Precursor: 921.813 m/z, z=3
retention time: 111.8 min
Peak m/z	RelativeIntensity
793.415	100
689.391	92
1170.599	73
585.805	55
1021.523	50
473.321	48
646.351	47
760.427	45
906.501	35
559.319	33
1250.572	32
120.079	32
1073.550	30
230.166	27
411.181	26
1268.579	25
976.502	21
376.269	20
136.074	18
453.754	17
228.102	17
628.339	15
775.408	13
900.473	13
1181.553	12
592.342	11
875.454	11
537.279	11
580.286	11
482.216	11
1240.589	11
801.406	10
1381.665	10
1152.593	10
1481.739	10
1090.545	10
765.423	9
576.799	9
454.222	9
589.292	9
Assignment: (tmt)-SLESFLDC(cam)SLVLPPTDAPSEK(tmt)
Match confidence: 0.99
PTMs: a TMT 6/10/11-plex tag on the N-terminus, carbamidomethylation on C8 and a TMT 6/10/11-plex tag on K21; Calculated mass: 2762.4454 Da; Backbone bonds with an ion: 16 of 20; Neutral mass: 2762.417 Da; Residues the ladder does not order: S1-E3, V11-L12, S19-E20
Peaks accounted for: immonium F = 120.079, intact tag = 230.166, y1 = 376.269, int PPTD = 411.181, int PPTDA = 482.216, y8^2+ = 537.279, b3 = 559.319, y9-18^2+ = 576.799, y9^2+ = 585.805, y3 = 592.342, b4-18 = 628.339, b4 = 646.351, y4 = 689.391, y5 = 760.427, a5 = 765.423, b5-18 = 775.408, b5 = 793.415, y6 = 875.454, b6 = 906.501, y7 = 976.502, b7 = 1021.523, y8 = 1073.550, y9-18 = 1152.593, y9 = 1170.599, b8 = 1181.553, a9 = 1240.589, b9-18 = 1250.572, b9 = 1268.579, b10 = 1381.665

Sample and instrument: Organism: Mus musculus. Sample conditions: run type: fraction series; material: striatum; mixed conditions: vehicle + L-dopa and sitagliptin + L-dopa; fraction: fraction 05. Protease used: trypsin. Spectra from Orbitrap Exploris 240, fragmentation method HCD.